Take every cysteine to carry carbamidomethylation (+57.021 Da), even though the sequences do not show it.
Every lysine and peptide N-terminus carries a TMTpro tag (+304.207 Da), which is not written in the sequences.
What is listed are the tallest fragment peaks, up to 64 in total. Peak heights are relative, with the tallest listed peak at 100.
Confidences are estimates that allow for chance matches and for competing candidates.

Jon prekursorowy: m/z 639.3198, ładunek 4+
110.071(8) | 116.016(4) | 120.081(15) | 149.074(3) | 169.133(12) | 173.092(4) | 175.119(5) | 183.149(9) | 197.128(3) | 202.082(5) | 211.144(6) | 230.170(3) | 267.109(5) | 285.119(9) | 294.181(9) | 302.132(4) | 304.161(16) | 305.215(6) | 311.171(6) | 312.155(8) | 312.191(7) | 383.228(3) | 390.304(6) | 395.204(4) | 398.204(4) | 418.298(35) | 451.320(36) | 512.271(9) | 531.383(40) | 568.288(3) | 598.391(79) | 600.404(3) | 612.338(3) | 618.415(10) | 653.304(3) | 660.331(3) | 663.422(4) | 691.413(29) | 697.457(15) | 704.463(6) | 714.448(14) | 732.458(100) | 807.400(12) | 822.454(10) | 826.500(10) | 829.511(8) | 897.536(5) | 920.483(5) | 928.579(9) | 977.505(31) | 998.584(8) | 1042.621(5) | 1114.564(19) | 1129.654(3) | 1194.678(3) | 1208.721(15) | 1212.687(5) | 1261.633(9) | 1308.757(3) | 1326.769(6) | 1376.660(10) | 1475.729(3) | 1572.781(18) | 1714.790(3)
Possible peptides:
#1 LLCMCPVDFHGIFQLDER 99%
Chemical formula: C107[13C]7H177N27[15N]2O31S3 | Calculated mass: 2553.2503 Da | Error: -0.1 ppm | Matched intensity: 39% | Backbone bonds with an ion: 15 of 17 | Organism: Rattus norvegicus | Precursor neutral mass: 2553.250 Da | Residues the ladder does not order: Q14-D16
Fragment matches:
m/z 175.119: y1+
m/z 304.161: y2+
m/z 660.331: y5+
m/z 807.400: y6+
m/z 920.483: y7+
m/z 977.505: y8+
m/z 1114.564: y9+
m/z 1261.633: y10+
m/z 1376.660: y11+
m/z 1475.729: y12+
m/z 1572.781: y13+
m/z 418.298: b1+
m/z 531.383: b2+
m/z 691.413: b3+
m/z 822.454: b4+
m/z 1714.790: y14-H2O+
m/z 390.304: a1+
m/z 663.422: a3+
m/z 312.155: int. PVD
m/z 653.304: int. PVDFHG
m/z 110.071: imm H
m/z 120.081: imm F
m/z 305.215: whole tag

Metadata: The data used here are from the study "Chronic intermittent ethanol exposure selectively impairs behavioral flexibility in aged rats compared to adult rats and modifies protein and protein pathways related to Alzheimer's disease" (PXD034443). This sample is of Rattus norvegicus origin. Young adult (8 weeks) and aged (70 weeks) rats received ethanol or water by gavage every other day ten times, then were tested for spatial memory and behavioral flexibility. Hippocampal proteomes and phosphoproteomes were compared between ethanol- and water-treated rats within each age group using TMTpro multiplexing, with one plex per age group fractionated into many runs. Sample details: material: hippocampus; time: young adult (8 weeks old at start); tmt mix: ethanol gavage and water gavage rats; fraction: 14. The proteins underwent trypsin digestion. Instrument = Q Exactive HF.